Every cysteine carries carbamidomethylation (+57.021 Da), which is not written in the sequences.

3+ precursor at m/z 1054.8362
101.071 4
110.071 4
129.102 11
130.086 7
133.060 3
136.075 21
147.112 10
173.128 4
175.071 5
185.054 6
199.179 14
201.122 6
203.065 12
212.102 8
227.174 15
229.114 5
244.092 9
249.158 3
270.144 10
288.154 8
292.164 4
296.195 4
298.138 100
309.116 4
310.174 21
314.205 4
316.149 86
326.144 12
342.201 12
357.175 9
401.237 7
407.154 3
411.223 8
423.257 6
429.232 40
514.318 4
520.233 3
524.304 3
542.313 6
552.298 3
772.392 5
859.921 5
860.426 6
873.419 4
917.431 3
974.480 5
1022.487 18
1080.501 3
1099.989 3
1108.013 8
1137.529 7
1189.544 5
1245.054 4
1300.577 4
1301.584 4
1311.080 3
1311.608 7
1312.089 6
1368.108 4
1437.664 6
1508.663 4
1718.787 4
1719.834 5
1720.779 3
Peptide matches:
  DSIILDQYGNPNNPLAHYYTTGYEIYQ [fairly high, 90%]
PTMs: none
Elemental formula: C144H204N34O47
Precursor mass error: +7.9 ppm
Cleavage: one end was not made by the enzyme
Stretches of unproven order: D1-S2, D6-Q7, G9-N10, P11-N13, P14-L15, A16-H17, Y19-Q27
Marked peaks: y9 at 1137.529, y10 at 1300.577, y12 at 1508.663, y14 at 1718.787, y14^2 at 859.921, y17^2 at 1022.487, y19^2 at 1108.013, y20^2 at 1189.544, y22^2 at 1311.080, b2 at 203.065, b3 at 316.149, b4 at 429.232, b5 at 542.313, y21-NH3^2 at 1245.054, b2-H2O at 185.054, b3-H2O at 298.138, b4-H2O at 411.223, b5-H2O at 524.304, a2 at 175.071, a3 at 288.154, a4 at 401.237, a5 at 514.318, internal SI-CO at 173.128, internal II-CO at 199.179, internal SI at 201.122, internal NP at 212.102, internal II at 227.174, internal DQ at 244.092, internal SII-H2O at 296.195, internal SII at 314.205, internal NPN at 326.144, internal ILD at 342.201, internal LDQ at 357.175, internal DQY at 407.154, immonium Q at 101.071, immonium H at 110.071, immonium Y at 136.075, y14^2 13C at 860.426, y10 13C at 1301.584

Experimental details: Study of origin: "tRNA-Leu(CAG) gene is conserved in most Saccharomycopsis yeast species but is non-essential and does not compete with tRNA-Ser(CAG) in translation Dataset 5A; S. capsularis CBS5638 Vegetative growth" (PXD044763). Organism: Saccharomycopsis capsularis. Cells scraped from YPD agar; Preomics iST lysis, LysC/trypsin digestion, with or without iST column fractionation; C18 nanoLC (60 or 180 min gradient) on Q Exactive, data-dependent top-12 HCD. The sample: strain: CBS5638; material: cells; time: 3 days (vegetative growth); medium: YPD agar. Peptides were generated by digestion with trypsin. Acquisition details: instrument Q Exactive, fragmentation HCD.